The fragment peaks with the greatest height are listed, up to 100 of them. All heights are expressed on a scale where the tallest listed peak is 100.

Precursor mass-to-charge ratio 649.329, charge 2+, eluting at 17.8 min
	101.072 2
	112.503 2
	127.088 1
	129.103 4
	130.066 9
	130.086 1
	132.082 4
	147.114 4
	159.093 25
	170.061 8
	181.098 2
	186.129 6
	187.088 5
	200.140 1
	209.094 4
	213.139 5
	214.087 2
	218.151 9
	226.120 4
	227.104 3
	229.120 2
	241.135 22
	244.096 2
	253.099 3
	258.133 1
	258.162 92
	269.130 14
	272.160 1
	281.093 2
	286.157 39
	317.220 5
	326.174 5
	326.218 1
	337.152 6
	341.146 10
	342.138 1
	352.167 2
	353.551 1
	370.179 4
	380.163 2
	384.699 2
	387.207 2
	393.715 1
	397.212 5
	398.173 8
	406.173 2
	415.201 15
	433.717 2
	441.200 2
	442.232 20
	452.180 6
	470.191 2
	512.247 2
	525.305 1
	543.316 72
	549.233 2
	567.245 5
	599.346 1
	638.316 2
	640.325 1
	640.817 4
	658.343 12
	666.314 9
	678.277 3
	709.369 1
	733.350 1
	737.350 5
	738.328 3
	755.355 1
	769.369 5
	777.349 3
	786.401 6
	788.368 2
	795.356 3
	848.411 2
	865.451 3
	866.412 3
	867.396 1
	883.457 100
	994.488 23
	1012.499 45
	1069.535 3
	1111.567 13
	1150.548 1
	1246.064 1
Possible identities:
1. WVEPQDPEVAK (confidence 99%)
Formula: C59H88N14O19 | Calculated mass: 1296.6350 Da | Explained intensity: 77% | Bonds covered: 9 of 10 | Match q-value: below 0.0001 | Protein match: Serine hydroxymethyltransferase (glyA, A0A8S0W6D0) | Order taken from the database: P7-E8
Peak identities:
y8: 883.457
a2: 258.162
y5: 543.316
y9: 1012.499
b2: 286.157
Imm-W: 159.093
y9-H2O: 994.488
y8++: 442.232
b3: 415.201
y10: 1111.567
y6: 658.343
int PQD: 341.146
int PQDPEV: 666.314
y2: 218.151
y7: 786.401
y3: 317.220
y7-NH3: 769.369
int VEP: 326.174
int PEVA: 397.212
int PQDPE: 567.245
y1-H2O: 129.103
int EP-H2O: 209.094
y1: 147.114
int PQ: 226.120
p-NH3++: 640.817
int EP: 227.104
y8-H2O: 865.451
a3: 387.207
int VE: 229.120
Imm-Q: 101.072
int DPEV: 441.200
int EPQD: 470.191
y7-H2O++: 384.699
int QD: 244.096
y8-NH3++: 433.717
y5++: 272.160
y2-H2O: 200.140
p-H2O++: 640.325
y1-NH3: 130.086
y5-H2O: 525.305

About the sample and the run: The sample originates from Acididesulfobacillus acetoxydans. Conditions of this sample: strain: DSM 29876; material: cells; medium: anoxic basal medium with glycerol and yeast extract; time: mid-exponential phase; treatment: nitrate as electron acceptor (20 mM nitrate). The proteins underwent trypsin digestion. Peptides were fragmented with HCD and the spectra were recorded on Orbitrap Exploris 480.